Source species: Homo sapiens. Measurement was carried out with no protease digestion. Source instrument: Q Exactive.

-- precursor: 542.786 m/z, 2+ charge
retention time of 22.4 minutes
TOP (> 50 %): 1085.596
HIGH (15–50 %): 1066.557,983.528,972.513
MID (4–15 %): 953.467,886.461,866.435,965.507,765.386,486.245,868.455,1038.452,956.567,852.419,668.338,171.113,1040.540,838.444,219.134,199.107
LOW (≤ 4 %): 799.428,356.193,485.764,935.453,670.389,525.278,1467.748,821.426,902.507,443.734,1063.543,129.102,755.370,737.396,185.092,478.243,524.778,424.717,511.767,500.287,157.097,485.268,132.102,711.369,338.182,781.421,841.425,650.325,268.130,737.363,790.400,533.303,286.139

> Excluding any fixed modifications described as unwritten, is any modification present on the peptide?
No, there is none to report.

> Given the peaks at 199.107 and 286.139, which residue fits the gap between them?
Gap of 87.032 observed, consistent with residue mass 87.032 for serine (S).

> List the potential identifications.
TPSEKSVHSL (confidence 99%)

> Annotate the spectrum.
132.102 is y1; 171.113 is a2; 199.107 is b2; 219.134 is y2; 268.130 is b3-H2O; 286.139 is b3; 338.182 is y3-H2O; 356.193 is y3; 424.717 is b8-H2O 2+; 443.734 is y8 2+; 670.389 is y6; 711.369 is b7-H2O; 781.421 is y7-H2O; 799.428 is y7; 838.444 is a8; 866.435 is b8; 868.455 is y8-H2O; 886.461 is y8; 935.453 is b9-H2O; 953.467 is b9; 965.507 is y9-H2O